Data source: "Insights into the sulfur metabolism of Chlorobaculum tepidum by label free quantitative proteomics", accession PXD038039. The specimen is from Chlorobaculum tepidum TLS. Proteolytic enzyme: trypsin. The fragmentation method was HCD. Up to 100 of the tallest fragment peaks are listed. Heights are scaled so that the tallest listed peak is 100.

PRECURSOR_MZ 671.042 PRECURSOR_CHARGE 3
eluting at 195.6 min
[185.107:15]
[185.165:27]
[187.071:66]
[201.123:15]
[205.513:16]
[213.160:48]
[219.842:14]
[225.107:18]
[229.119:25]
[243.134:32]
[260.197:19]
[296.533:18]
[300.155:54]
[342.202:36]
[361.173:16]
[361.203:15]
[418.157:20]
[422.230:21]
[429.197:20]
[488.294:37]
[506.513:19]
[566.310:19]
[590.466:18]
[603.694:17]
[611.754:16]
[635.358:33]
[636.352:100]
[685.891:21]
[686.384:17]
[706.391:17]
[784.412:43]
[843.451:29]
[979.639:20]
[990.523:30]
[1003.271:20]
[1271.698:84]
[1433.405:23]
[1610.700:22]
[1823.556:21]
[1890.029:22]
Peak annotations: y2 +LK at 260.197, y4 +PM at 488.294, y5 +F at 635.358, y6 +A at 706.391, y7 +H at 843.451, y7²⁺ at 422.230, y8 +F at 990.523, y11 +PAI at 1271.698, y11²⁺ at 636.352, y12²⁺ +V at 685.891, b2 +DA at 187.071, b3 +L at 300.155, b4 +E at 429.197, int VL-CO at 185.165, int EV-CO at 201.123, int VL at 213.160, int EV at 229.119, int LE at 243.134, int LEV at 342.202, int PAIFH at 566.310
Leading candidate: DALEVLVPAIFHAFPMLK
P(correct): 99%
Formula: C97H151N21O23S
Share of listed intensity explained: 65%
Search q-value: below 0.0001
Protein match: Molybdenum cofactor biosynthesis bifunctional protein (moaCB, P59014)
Organism: Chlorobaculum tepidum